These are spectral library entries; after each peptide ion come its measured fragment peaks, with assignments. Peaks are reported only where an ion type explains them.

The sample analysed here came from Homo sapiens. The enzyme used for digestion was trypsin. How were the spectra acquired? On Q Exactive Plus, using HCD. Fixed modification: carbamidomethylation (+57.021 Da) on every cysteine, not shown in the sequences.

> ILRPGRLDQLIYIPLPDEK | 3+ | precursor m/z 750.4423
129.1026,81 y(1)-18
130.0866,36 y(1)-17
136.0760,67 imm. Y
147.1131,52 y(1)
183.1496,23 int. IP-28
185.0923,14 int. PD-28
211.1446,21 int. IP
213.0873,38 int. PD
258.1453,78 y(2)-18
276.1559,75 y(2)
342.1301,36 int. PDE
383.2768,16 b(3)
461.2863,74 b(8)(2+)
470.2240,18 y(4)-18
488.2368,100 y(4)
638.4011,32 b(11)(2+)
698.3724,27 y(6)
719.9316,82 b(12)(2+)
776.4739,73 b(13)(2+)
825.0004,39 b(14)(2+)
881.5444,60 b(15)(2+)
987.5834,46 b(17)(2+)
ID confidence: secure, 99%